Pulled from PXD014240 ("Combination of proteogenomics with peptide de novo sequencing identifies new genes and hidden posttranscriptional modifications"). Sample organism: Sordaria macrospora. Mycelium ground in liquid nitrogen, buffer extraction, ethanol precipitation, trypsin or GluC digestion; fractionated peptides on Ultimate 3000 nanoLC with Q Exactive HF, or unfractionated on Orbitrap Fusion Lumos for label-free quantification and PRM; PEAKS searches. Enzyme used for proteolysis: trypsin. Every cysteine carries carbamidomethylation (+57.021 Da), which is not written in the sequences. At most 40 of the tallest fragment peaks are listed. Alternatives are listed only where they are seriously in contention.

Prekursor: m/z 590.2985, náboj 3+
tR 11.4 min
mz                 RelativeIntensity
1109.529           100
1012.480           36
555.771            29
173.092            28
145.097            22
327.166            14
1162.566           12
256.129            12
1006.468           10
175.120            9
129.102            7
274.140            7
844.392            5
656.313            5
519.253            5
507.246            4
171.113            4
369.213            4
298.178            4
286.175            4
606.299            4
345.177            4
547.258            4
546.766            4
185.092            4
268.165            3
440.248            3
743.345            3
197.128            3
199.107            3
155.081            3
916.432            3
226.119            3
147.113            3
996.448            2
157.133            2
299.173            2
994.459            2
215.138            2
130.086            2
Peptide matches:
1) TATALTTPPATSHGNSNK [0.99]
Chemical formula: C73H121N23O28; Calculated mass: 1767.8751 Da; Mass error: -0.8 ppm; Explained intensity: 73%; Bonds covered: 10 of 17; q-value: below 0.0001; From protein: TeaA receptor TeaR (SMACR_02538, A0A8S8ZTT5); Location: 8-25; Species: Sordaria macrospora; Order not fixed by the main ion series: T1-A2, L5-T7, P9-A10, G14-N17
Annotation: y1-H2O 129.102, y1-NH3 130.086, a2 145.097, y1 147.113, b2-H2O 155.081, internal TP-CO 171.113, b2 173.092, internal LT-H2O 197.128, internal TP 199.107, internal LT 215.138, b3-H2O 256.129, internal TAL-H2O 268.165, b3 274.140, internal TAL 286.175, b4-H2O 327.166, b4 345.177, b5-H2O 440.248, y5 519.253, y6 656.313, y7 743.345, y8 844.392, y10 1012.480, y11 1109.529